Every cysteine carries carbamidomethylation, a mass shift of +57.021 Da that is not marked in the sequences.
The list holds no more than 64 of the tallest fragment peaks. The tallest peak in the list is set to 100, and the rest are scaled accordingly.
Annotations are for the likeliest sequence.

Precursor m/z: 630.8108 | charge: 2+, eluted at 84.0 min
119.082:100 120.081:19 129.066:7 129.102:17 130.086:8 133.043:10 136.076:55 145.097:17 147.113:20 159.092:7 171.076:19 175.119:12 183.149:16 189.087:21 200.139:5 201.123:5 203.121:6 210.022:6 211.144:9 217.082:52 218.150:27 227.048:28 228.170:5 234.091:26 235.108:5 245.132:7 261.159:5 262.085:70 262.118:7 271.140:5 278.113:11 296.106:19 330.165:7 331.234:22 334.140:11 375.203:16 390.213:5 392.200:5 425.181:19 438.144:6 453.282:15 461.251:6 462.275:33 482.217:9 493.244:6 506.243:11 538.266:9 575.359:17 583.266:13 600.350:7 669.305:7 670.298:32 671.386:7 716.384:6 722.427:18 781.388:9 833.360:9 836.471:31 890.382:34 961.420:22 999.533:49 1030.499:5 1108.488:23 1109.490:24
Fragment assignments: y1+ +K (147.11), y2+ +A (218.15), y3+ +L (331.23), y4+ +M (462.28), y5+ +I (575.36), y6+ +F (722.43), y7+ +N (836.47), y8+ +Y (999.53), b2+ +TC (262.09), y1-H2O+ (129.10), y1-NH3+ (130.09), y2-H2O+ (200.14), y2-NH3+ (201.12), a2+ (234.09), int. NFI (375.20), int. FIM (392.20), int. YNF (425.18), int. CYN (438.14), int. NFIM (506.24), int. YNFI (538.27), imm F (120.08), imm C(cam) (133.04), imm Y (136.08)
Interpretation: TCYNFIMLAK
Confidence in the match: 99%
PTMs: only the fixed ones; Intensity explained: 45%; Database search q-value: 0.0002; Protein match: Peptidyl-prolyl cis-trans isomerase-like 2 (A0A0F7SH51); Neutral mass: 1259.607 Da

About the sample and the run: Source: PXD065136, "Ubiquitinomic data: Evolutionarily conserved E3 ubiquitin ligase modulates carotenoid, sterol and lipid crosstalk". Sample origin: Phaffia rhodozyma. Sample details: strain: CBS 6938; material: cells; time: 12 h culture; extract: K-ε-GG ubiquitin remnant peptide enrichment. The peptides result from digestion with trypsin. Acquisition: HCD on Q Exactive HF-X.